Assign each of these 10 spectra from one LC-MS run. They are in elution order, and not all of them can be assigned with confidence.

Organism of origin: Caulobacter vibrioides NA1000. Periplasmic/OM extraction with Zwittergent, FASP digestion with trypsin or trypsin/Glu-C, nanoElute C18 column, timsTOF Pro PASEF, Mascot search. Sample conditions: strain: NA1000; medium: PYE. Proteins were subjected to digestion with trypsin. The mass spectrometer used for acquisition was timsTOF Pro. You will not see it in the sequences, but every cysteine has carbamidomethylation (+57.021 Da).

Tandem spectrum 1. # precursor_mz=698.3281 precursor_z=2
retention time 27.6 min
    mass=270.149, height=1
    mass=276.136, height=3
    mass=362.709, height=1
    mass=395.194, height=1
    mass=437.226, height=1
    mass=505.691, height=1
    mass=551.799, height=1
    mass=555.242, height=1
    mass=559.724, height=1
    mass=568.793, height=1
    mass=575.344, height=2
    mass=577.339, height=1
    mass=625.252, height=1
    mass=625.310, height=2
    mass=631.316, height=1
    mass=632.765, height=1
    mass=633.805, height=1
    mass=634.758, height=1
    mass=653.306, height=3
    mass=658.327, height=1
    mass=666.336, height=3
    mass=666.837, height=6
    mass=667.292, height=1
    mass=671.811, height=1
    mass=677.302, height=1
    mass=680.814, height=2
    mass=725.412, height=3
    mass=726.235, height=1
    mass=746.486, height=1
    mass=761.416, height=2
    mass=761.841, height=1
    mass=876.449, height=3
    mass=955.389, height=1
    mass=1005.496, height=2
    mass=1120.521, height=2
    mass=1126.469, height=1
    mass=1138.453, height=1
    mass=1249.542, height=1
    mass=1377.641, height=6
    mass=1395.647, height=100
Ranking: {"M[Oxidation]KDEDWDTVIK": "90%"}
Peak labels:
m/z 276.136: b2
m/z 559.724: b9-H2O++
m/z 575.344: y5
m/z 761.416: y6
m/z 876.449: y7
m/z 1005.496: y8
m/z 1120.521: y9
m/z 1249.542: b10
m/z 1395.647: precursor

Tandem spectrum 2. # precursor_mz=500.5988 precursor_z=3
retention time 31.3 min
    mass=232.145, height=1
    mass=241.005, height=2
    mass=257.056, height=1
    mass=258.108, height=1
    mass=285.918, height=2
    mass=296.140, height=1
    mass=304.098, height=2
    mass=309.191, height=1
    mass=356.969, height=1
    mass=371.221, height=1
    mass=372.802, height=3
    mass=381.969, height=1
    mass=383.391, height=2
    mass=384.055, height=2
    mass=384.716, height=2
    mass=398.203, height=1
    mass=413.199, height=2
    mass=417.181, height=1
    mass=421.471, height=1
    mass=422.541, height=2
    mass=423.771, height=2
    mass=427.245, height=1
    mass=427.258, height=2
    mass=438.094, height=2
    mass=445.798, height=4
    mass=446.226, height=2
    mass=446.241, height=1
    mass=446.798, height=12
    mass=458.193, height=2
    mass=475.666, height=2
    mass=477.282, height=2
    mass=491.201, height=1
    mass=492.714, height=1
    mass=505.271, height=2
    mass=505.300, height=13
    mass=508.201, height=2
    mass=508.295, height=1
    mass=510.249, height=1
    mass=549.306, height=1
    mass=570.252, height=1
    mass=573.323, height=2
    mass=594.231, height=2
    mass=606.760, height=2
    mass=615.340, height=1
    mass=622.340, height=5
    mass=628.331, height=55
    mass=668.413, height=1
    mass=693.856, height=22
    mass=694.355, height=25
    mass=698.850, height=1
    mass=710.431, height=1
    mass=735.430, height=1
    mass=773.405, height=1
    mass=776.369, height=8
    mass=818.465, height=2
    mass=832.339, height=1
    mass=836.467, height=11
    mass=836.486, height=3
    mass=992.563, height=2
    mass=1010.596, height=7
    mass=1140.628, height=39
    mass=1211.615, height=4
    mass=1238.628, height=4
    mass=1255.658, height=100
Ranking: {"LMDMGVTINRPPR": "90%"}
Peak labels:
m/z 304.098: internal DMG
m/z 427.258: y7++
m/z 491.201: b4
m/z 505.300: y9++
m/z 508.295: y4-NH3
m/z 622.340: y5-NH3
m/z 628.331: y11++
m/z 693.856: y12++
m/z 694.355: y12++ M+1
m/z 735.430: y6-NH3
m/z 836.467: y7-NH3
m/z 992.563: y9-NH3
m/z 1140.628: y10
m/z 1238.628: y11-NH3
m/z 1255.658: y11

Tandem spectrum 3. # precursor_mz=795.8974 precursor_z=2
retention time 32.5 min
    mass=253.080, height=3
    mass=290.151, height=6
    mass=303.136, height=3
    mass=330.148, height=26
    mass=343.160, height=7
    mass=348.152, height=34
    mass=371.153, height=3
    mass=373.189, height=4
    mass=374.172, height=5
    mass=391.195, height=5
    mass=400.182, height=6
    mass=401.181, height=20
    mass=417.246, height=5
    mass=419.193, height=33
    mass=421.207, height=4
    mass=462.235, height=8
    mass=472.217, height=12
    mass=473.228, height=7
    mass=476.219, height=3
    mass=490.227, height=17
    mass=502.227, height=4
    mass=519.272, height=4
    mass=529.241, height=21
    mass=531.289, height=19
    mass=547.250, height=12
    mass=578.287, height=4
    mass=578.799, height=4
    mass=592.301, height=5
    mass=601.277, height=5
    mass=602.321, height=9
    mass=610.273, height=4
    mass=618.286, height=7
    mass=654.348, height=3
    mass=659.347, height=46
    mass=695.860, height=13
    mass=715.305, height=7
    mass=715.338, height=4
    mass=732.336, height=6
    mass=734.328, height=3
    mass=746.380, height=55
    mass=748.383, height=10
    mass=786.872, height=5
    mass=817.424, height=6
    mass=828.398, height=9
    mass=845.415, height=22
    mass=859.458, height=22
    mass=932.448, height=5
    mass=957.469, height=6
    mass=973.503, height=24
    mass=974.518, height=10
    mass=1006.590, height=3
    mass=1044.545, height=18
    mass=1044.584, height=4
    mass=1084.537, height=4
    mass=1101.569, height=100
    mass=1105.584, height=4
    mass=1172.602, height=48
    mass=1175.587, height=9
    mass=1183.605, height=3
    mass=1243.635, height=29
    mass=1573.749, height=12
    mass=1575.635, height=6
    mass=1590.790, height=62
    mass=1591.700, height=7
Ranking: {"EAFAAGANLSGANLER": "99%"}
Peak labels:
m/z 290.151: internal AFA
m/z 330.148: b3-H2O
m/z 348.152: b3
m/z 391.195: a4
m/z 401.181: b4-H2O
m/z 417.246: y3
m/z 419.193: b4
m/z 462.235: a5
m/z 472.217: b5-H2O
m/z 490.227: b5
m/z 529.241: b6-H2O
m/z 531.289: y4
m/z 547.250: b6
m/z 578.287: y12-NH3++
m/z 602.321: y5
m/z 618.286: b7
m/z 659.347: y6
m/z 695.860: y14++
m/z 715.305: b8-NH3
m/z 732.336: b8
m/z 746.380: y7
m/z 817.424: a9
m/z 828.398: b9-NH3
m/z 845.415: b9
m/z 859.458: y8
m/z 932.448: b10
m/z 973.503: y9
m/z 1044.545: y10
m/z 1084.537: y11-NH3
m/z 1101.569: y11
m/z 1172.602: y12
m/z 1243.635: y13
m/z 1590.790: precursor

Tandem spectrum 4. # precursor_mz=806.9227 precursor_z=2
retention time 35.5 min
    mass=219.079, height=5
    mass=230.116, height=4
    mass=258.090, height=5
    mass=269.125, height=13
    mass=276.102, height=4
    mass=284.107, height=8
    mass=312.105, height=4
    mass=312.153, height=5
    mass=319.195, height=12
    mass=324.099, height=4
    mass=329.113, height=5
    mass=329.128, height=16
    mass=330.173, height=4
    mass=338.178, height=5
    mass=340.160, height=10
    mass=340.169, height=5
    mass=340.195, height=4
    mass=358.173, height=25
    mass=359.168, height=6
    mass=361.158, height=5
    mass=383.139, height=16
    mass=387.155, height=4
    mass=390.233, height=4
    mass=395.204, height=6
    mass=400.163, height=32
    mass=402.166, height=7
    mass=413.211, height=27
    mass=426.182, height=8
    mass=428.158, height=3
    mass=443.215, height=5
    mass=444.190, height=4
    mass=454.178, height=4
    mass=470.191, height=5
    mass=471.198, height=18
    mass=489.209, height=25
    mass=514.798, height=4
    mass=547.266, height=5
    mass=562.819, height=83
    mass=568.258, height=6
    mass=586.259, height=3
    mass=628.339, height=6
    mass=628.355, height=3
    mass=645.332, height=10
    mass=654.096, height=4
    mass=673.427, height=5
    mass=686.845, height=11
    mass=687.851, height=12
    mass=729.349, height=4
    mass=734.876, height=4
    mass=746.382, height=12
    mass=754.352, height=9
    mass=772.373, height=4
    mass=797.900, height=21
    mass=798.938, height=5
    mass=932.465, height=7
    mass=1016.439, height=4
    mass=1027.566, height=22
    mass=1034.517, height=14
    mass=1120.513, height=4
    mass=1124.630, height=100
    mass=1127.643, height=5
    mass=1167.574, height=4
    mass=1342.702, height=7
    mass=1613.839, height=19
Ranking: {"GAAASMPPADAGILATAK": "90%"}
Peak labels:
m/z 219.079: internal SM
m/z 319.195: y3
m/z 330.173: a5
m/z 340.160: b5-H2O
m/z 358.173: b5
m/z 390.233: y4
m/z 471.198: b6-H2O
m/z 489.209: b6
m/z 562.819: y12++
m/z 568.258: b7-H2O
m/z 586.259: b7
m/z 628.339: y13++
m/z 673.427: y7
m/z 754.352: b9
m/z 1027.566: y11
m/z 1124.630: y12
m/z 1342.702: y14

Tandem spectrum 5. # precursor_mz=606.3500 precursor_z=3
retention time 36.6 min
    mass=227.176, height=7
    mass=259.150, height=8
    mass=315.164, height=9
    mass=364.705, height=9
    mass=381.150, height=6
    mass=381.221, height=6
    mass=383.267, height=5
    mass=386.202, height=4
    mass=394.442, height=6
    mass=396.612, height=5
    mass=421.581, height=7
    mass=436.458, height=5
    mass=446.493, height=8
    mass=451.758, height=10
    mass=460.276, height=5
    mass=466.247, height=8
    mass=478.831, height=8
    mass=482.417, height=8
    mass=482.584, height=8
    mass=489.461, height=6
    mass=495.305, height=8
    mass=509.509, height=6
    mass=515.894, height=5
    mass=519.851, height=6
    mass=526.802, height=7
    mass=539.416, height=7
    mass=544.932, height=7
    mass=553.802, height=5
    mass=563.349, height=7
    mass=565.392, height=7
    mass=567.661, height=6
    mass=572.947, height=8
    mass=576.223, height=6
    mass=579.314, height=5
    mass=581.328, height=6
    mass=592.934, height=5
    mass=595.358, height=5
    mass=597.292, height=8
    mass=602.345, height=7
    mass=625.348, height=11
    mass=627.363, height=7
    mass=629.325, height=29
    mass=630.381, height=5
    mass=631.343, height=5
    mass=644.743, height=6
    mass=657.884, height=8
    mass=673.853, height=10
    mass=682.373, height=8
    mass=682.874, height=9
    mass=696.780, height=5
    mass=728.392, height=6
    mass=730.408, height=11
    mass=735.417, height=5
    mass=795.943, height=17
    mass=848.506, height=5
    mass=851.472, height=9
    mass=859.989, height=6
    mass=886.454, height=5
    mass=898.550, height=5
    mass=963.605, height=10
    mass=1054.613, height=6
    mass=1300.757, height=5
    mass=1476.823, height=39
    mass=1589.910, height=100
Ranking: {"VQIINTHLGLVPQEQK": "90%"}
Peak labels:
m/z 227.176: internal II
m/z 315.164: y5++
m/z 364.705: y6++
m/z 383.267: internal LGLV
m/z 386.202: y3-H2O
m/z 451.758: b8-NH3++
m/z 460.276: b8++
m/z 625.348: y11++
m/z 629.325: y5
m/z 673.853: y12-NH3++
m/z 682.373: y12++
m/z 682.874: y12++ M+1
m/z 728.392: y6
m/z 730.408: y13-NH3++
m/z 1476.823: y13
m/z 1589.910: y14

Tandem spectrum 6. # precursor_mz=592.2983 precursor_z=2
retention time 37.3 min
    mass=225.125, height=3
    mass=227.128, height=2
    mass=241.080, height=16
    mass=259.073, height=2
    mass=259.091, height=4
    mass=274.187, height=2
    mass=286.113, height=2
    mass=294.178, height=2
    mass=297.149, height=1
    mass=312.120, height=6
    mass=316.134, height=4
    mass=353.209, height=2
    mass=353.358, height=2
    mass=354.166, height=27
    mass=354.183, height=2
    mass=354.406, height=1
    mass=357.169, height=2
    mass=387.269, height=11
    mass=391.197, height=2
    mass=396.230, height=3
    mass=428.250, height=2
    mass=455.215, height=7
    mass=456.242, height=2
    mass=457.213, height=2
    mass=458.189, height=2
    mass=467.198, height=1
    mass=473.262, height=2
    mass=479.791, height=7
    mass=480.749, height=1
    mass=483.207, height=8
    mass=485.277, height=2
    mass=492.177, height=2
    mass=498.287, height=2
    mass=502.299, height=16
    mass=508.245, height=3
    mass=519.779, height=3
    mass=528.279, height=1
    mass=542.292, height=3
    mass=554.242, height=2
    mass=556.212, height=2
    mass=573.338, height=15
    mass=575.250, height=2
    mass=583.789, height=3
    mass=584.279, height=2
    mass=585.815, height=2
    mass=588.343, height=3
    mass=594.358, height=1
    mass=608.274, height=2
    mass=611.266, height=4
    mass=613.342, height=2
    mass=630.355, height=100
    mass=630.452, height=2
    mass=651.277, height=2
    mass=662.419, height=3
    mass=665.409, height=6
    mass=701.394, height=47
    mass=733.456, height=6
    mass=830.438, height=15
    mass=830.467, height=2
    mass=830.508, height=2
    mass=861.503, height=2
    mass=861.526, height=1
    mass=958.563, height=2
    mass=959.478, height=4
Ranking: {"[Gln->pyro-Glu]-QLEEAGADIVR": "99%"}
Peak labels:
m/z 225.125: b2
m/z 241.080: internal EE-H2O
m/z 259.091: internal EE
m/z 274.187: y2
m/z 354.166: b3
m/z 387.269: y3
m/z 455.215: a4
m/z 483.207: b4
m/z 485.277: y4-NH3
m/z 502.299: y4
m/z 528.279: y10-NH3++
m/z 554.242: b5
m/z 573.338: y5
m/z 583.789: precursor-NH3++
m/z 611.266: b6
m/z 630.355: y6
m/z 701.394: y7
m/z 830.438: y8
m/z 959.478: y9

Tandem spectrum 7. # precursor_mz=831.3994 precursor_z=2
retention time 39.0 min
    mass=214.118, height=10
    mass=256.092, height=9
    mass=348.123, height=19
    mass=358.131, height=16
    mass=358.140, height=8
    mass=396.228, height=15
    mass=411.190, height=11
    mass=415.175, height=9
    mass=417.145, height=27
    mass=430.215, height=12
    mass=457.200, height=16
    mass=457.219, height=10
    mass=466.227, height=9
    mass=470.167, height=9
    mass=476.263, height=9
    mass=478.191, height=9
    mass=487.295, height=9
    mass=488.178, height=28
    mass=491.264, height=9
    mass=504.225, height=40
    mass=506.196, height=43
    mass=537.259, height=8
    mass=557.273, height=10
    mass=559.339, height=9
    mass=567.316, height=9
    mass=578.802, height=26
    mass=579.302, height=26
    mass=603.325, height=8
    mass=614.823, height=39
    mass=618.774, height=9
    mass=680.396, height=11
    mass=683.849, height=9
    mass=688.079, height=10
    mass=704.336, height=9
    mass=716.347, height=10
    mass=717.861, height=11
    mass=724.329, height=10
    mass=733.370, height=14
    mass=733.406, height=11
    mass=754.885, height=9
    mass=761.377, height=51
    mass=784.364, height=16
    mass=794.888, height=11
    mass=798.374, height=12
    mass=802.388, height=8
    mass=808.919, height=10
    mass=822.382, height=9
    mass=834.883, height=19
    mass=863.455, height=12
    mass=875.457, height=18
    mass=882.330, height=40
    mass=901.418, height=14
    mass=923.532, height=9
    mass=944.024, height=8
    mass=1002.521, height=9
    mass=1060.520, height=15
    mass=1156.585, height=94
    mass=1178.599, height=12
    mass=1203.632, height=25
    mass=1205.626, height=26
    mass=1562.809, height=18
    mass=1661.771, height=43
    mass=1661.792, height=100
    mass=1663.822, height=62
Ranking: {"TMDSAPGQLGPMFGPR": "90%"}
Peak labels:
m/z 348.123: b3
m/z 396.228: internal PGQL
m/z 417.145: b4-H2O
m/z 476.263: y4
m/z 488.178: b5-H2O
m/z 506.196: b5
m/z 578.802: y11++
m/z 579.302: y11++ M+1
m/z 761.377: y7
m/z 822.382: precursor-H2O++
m/z 901.418: b9
m/z 1002.521: y9
m/z 1661.792: precursor

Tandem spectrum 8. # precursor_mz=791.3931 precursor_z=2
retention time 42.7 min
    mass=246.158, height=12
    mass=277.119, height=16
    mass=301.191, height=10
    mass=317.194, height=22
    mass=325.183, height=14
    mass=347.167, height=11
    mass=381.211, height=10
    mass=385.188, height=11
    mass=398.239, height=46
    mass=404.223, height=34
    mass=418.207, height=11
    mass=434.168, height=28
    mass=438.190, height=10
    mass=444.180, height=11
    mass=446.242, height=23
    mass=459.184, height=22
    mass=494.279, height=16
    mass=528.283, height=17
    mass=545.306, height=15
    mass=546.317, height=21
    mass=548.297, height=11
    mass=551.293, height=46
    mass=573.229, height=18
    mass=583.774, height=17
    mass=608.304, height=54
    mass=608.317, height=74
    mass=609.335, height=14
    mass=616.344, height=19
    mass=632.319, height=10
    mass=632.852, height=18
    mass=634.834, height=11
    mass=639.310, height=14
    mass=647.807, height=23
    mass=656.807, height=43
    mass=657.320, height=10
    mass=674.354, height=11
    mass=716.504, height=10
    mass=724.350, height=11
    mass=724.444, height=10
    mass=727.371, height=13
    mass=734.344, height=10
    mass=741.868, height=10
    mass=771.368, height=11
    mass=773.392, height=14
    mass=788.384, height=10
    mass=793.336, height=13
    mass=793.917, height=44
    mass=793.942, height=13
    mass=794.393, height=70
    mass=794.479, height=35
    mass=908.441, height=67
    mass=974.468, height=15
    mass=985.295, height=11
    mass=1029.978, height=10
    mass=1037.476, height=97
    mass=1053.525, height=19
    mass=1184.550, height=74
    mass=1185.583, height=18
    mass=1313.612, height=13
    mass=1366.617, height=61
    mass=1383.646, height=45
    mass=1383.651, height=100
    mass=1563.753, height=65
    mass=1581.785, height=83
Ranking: {"VVAQFENWGFSAAR": "99%"}
Peak labels:
m/z 246.158: y2
m/z 277.119: internal FE
m/z 317.194: y3
m/z 381.211: b4-NH3
m/z 398.239: b4
m/z 404.223: y4
m/z 446.242: internal VAQF
m/z 528.283: b5-NH3
m/z 545.306: b5
m/z 551.293: y5
m/z 583.774: y10-H2O++
m/z 608.317: y6
m/z 647.807: y11-H2O++
m/z 656.807: y11++
m/z 657.320: b6-NH3
m/z 674.354: b6
m/z 741.868: y13++
m/z 771.368: b7-NH3
m/z 788.384: b7
m/z 794.393: y7
m/z 908.441: y8
m/z 974.468: b8
m/z 1037.476: y9
m/z 1184.550: y10
m/z 1366.617: y12-NH3
m/z 1383.646: y12
m/z 1581.785: precursor

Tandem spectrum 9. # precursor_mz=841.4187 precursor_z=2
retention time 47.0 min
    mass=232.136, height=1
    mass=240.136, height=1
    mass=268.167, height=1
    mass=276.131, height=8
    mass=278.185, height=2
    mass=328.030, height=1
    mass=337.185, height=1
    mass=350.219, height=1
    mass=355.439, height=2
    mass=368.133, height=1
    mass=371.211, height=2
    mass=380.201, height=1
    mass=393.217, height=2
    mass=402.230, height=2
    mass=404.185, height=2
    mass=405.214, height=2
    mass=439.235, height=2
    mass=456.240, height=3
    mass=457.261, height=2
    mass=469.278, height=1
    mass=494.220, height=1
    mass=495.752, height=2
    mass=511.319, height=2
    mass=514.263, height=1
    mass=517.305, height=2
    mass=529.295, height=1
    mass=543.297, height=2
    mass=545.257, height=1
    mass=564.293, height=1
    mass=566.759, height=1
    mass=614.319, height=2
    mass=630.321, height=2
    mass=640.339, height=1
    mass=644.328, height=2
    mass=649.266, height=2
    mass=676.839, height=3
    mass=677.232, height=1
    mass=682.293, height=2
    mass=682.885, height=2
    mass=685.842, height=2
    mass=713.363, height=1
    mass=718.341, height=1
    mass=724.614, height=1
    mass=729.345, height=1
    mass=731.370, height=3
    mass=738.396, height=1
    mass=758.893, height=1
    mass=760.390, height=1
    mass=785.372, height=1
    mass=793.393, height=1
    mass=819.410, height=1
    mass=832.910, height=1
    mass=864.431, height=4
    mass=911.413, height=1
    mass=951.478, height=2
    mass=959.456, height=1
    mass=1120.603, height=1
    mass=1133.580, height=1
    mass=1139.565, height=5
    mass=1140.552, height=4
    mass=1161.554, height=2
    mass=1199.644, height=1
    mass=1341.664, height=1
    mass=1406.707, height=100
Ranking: {"FQPGLSTSADWVFAR": "50%"}
Peak labels:
m/z 268.167: internal PGL
m/z 276.131: b2
m/z 393.217: y3
m/z 456.240: internal PGLST
m/z 543.297: b5
m/z 630.321: b6
m/z 713.363: b7-H2O
m/z 731.370: b7
m/z 758.893: y14-H2O++
m/z 793.393: y6
m/z 832.910: precursor-NH3++
m/z 864.431: y7
m/z 951.478: y8
m/z 1139.565: y10
m/z 1406.707: y13

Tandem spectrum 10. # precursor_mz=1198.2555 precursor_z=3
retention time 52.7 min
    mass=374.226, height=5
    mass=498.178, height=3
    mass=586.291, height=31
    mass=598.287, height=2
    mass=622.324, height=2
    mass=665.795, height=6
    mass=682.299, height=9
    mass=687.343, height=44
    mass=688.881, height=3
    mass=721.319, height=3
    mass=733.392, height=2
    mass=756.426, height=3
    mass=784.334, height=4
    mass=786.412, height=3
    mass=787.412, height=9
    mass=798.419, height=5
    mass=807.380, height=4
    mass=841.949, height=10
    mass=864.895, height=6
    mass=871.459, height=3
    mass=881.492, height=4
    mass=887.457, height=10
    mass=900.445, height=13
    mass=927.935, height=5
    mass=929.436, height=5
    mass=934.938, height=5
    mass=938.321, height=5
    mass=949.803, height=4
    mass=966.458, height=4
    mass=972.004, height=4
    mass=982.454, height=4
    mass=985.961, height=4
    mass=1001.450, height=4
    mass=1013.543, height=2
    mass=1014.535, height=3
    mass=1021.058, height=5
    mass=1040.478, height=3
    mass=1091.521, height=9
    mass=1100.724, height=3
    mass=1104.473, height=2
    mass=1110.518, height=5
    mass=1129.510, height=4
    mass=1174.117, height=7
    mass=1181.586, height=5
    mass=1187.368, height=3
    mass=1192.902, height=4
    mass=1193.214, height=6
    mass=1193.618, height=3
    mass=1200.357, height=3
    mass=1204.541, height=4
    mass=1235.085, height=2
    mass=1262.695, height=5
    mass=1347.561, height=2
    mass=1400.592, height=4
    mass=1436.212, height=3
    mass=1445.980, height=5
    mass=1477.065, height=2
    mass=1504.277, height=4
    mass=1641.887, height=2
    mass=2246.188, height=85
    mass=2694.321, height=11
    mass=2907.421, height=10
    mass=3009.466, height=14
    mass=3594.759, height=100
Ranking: {"HDMNAIGCVFTTPPLAEGPATAQSLINVTPDAQR": "90%"}
Peak labels:
m/z 498.178: b4
m/z 586.291: y5
m/z 682.299: b6
m/z 687.343: y6
m/z 721.319: b7-H2O
m/z 786.412: y7
m/z 900.445: y8
m/z 927.935: b17++
m/z 1013.543: y9
m/z 1040.478: b20++
m/z 1174.117: y23++
m/z 1347.561: b12
m/z 1504.277: y29-NH3++
m/z 2246.188: y22